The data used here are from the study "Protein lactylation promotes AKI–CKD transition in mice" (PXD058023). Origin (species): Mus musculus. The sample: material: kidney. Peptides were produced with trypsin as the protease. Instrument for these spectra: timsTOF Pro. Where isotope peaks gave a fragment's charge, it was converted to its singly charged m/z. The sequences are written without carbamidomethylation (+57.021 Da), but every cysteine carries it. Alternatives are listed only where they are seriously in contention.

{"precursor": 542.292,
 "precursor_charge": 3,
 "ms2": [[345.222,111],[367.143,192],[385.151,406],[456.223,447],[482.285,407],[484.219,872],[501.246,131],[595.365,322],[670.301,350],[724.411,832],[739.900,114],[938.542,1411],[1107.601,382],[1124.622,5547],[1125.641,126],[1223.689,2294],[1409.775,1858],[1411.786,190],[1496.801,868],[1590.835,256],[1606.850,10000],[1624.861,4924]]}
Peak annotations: 345.222 y3 +AVR | 482.285 y4 +H | 595.365 y5 +L | 724.411 y6 +E | 938.542 y7 +K(hib) | 1124.622 y8 +W | 1223.689 y9 +V | 1409.775 y10 +W | 1496.801 y11 +S | 501.246 b4 | 1107.601 y8-NH3 | 739.900 y11-H2O++ | 385.151 b3-NH3 | 484.219 b4-NH3 | 670.301 b5-NH3 | 1624.861 prec
Best match: QSWVWK(hib)ELHAVR, probability 90%
Theoretical neutral mass: 1623.8522 Da | Bonds covered: 9 of 11 | Protein: Electron transfer flavoprotein-ubiquinone oxidoreductase, mitochondrial (Etfdh, Q921G7) | Species: Mus musculus | Measured neutral mass: 1623.854 Da